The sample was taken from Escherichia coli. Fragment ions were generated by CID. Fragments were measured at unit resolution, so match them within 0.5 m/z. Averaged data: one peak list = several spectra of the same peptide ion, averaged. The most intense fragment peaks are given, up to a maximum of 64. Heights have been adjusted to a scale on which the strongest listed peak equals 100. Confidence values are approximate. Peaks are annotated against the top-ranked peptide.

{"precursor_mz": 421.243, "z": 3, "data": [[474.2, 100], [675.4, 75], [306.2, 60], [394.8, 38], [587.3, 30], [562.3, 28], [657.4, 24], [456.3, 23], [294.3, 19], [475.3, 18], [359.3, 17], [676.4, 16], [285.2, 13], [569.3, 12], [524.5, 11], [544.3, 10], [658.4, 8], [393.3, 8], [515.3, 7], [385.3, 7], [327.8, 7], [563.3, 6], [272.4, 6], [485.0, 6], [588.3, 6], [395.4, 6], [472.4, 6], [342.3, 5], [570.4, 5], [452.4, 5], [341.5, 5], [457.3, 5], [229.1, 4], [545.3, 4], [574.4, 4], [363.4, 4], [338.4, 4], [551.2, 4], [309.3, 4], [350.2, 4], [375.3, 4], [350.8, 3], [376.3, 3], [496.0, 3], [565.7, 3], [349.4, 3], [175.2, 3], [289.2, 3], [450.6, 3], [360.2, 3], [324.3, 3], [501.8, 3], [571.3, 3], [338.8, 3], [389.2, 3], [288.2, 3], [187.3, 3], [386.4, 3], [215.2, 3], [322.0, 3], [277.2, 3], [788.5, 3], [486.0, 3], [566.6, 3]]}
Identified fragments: 175.2 -> y1, 215.2 -> b2, 285.2 -> y5-H2O²⁺, 294.3 -> y5²⁺, 350.8 -> y6²⁺, 359.3 -> y3, 360.2 -> y3 isotope, 394.8 -> b7²⁺, 456.3 -> y4-H2O, 457.3 -> y4-H2O isotope, 474.2 -> y4, 475.3 -> y4 isotope, 524.5 -> y9²⁺, 544.3 -> b10²⁺ or b5-H2O, 562.3 -> b5, 563.3 -> b5 isotope, 569.3 -> y5-H2O, 570.4 -> y5-H2O isotope, 587.3 -> y5, 588.3 -> y5 isotope, 657.4 -> b6-H2O, 658.4 -> b6-H2O isotope, 675.4 -> b6, 676.4 -> b6 isotope, 788.5 -> b7
Call: LTIYALLDSPR (prob. 99%)
Modifications: none; Share of listed intensity explained: 69%; Backbone bonds with an ion: 6 of 10; Residues the ladder does not order: L1-T2, I3-A5, S9-P10